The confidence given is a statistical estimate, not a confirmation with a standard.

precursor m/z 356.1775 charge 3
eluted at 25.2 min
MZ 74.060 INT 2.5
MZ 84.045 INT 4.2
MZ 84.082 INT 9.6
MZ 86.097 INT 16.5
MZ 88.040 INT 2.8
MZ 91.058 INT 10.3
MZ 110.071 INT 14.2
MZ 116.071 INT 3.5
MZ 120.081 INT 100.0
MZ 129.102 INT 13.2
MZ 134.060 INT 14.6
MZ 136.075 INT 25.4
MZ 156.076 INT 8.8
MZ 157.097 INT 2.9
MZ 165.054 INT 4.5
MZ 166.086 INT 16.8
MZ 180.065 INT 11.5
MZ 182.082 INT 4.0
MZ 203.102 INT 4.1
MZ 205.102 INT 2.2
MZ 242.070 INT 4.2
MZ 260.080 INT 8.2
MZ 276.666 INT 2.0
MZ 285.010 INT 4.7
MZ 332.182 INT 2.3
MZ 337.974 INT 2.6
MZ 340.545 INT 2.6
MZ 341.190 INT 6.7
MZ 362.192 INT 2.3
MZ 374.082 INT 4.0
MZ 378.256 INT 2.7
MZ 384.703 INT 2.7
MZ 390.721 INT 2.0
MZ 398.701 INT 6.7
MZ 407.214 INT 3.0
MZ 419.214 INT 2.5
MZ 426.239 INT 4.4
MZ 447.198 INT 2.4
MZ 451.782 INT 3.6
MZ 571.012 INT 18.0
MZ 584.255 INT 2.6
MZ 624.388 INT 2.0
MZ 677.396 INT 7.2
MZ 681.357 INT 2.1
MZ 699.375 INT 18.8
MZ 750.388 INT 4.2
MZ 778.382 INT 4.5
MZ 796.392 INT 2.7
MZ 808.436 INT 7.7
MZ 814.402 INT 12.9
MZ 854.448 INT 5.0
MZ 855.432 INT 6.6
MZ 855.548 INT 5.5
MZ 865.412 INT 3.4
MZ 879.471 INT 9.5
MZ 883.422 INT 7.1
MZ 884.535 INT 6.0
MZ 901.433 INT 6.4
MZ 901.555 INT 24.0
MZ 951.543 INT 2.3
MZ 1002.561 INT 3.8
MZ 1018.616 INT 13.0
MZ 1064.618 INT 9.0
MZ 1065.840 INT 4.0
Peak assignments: 166.086 (y1 +F) | 341.190 (b3 +SPR) | 699.375 (b6 +KTE) | 814.402 (b7 +D) | 901.433 (b8 +S) | 276.666 (b5-H2O^2+) | 796.392 (b7-H2O) | 398.701 (b7-H2O^2+) | 883.422 (b8-H2O) | 157.097 (a2) | 74.060 (T immonium) | 84.045 (E-H2O immonium) | 84.082 (K-NH3 immonium) | 88.040 (D immonium) | 120.081 (F immonium)
Proposed peptide: SPRKTEDSF, probability 0.99
Precursor error: +1.5 ppm; Explained intensity: 38%; Cleavages seen: 4 of 8; Source protein: EH domain-binding protein 1 (EHBP1, Q8NDI1); Position in protein: 295-303; Organism: Homo sapiens; Precursor neutral mass: 1065.511 Da

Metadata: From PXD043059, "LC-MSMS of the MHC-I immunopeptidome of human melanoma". This sample is of Homo sapiens origin. Experimental condition: extract: MHC class I immunoprecipitated peptides. Peptides analyzed as is, no protease digest. Instrument = orbitrap.